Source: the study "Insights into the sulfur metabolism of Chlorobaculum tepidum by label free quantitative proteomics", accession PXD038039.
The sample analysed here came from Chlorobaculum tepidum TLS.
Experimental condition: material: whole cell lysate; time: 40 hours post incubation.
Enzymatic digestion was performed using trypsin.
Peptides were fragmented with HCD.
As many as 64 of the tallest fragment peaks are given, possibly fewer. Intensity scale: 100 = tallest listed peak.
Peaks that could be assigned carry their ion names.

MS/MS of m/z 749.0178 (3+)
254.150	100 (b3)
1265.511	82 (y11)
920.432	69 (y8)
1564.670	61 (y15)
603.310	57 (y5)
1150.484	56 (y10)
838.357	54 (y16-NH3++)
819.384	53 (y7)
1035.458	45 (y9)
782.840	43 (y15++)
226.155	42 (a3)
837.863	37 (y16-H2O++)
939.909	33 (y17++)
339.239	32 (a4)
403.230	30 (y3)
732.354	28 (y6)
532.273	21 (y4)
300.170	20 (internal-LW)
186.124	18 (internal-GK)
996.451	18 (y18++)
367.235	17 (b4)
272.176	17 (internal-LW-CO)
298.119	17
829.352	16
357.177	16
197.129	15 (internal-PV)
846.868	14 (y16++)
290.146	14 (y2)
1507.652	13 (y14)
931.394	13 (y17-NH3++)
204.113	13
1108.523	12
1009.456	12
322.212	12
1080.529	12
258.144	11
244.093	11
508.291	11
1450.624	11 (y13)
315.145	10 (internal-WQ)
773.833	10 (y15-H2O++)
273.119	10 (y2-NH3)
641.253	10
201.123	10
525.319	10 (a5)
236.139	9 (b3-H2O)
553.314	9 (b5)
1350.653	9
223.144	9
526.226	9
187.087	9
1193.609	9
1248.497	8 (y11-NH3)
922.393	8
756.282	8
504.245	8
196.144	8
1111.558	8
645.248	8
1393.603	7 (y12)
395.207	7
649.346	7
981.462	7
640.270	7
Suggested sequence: GPVLWQGGGKDDDTSEAEIDR, probability 99%
Modifications: none; Chemical formula: C94H145N27O37; Mass error: +0.9 ppm; Bond coverage: 17 of 20; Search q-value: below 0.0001; From protein: Membrane protein, putative (CT2221, Q8KAE2); Stretches of unproven order: G1-V3, D20-R21